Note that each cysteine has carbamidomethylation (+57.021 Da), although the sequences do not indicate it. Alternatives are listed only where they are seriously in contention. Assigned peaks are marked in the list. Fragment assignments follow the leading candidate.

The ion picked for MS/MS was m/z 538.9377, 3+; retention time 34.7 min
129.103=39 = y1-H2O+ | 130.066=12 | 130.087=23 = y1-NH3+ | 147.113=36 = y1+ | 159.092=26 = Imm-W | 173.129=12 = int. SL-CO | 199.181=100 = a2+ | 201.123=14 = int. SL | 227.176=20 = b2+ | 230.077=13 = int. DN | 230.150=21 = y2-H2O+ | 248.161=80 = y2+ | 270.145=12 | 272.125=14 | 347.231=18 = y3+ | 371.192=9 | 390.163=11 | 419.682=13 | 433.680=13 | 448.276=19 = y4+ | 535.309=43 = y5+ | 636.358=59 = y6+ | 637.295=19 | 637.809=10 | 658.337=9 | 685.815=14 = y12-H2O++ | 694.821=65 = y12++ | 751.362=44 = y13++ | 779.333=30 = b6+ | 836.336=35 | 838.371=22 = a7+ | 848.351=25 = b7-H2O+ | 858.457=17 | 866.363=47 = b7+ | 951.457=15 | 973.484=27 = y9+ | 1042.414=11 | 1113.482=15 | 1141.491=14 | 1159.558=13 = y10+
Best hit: LLDNWDSLTSTVTK with a sodium ion in place of a proton (+21.982 Da); the site is not settled, highly likely, 90%

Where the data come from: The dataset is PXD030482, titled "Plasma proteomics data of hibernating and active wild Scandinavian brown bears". The sample was taken from Ursus arctos arctos. EDTA plasma denatured with deoxycholate, reduced, alkylated, 50K MWCO filtration, permeate trypsin digested, StageTip desalted; nanoLC (C18, 60 min gradient) Q Exactive HF, data-dependent top-20 HCD, positive mode. The sample: material: blood plasma (EDTA); extract: 50K MWCO filter permeate. Protease for the digest: trypsin. MS/MS on Q Exactive HF, fragmentation by HCD.